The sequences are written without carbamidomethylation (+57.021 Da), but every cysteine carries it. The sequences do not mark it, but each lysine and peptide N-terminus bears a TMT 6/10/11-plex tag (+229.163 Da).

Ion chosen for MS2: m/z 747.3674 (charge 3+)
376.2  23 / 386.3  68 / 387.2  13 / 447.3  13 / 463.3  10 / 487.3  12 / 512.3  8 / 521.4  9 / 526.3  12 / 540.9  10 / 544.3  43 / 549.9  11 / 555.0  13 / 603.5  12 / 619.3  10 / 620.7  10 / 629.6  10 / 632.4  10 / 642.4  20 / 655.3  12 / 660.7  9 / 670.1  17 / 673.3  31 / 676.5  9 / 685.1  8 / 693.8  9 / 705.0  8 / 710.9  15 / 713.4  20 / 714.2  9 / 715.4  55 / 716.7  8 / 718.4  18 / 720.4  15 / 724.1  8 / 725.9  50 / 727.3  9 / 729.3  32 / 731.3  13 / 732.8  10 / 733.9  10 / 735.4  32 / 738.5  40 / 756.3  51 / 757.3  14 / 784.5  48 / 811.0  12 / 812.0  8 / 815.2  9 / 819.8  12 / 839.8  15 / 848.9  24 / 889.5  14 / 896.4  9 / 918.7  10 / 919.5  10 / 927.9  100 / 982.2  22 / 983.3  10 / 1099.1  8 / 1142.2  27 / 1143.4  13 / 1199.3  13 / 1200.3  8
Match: VALENPECGPEAAEGTPGGR - 99%
Chemical formula: C90[13C]4H151N26[15N]O34S
Error: +2.8 ppm
Matched intensity: 43%
Protein's organism: Homo sapiens
Matched peaks: y4 386.3, y4 isotope 387.2, y5 487.3, y11^2+ 521.4, y6-18 526.3, y6 544.3, y12^2+ 549.9, y13^2+ 629.6, b4 642.4, y7-18 655.3, y7 673.3, b11^2+ 713.4, y8-17 727.3, b5 756.3, b5 isotope 757.3, b13^2+ 784.5, y9 815.2, b14^2+ 848.9, b16^2+ 927.9

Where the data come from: Sampled organism(s): Homo sapiens. Recorded for this sample: run type: fraction series; material: hiPSC-derived pancreatic endocrine cells and adult pancreatic islets (mixed in TMT pool); extract: basic pH reversed-phase peptide fraction. Peptides were generated by digestion with trypsin. Peptides were fragmented with CID and the spectra were recorded on Orbitrap Fusion. Low-resolution MS/MS; allow 0.5 m/z on fragment masses.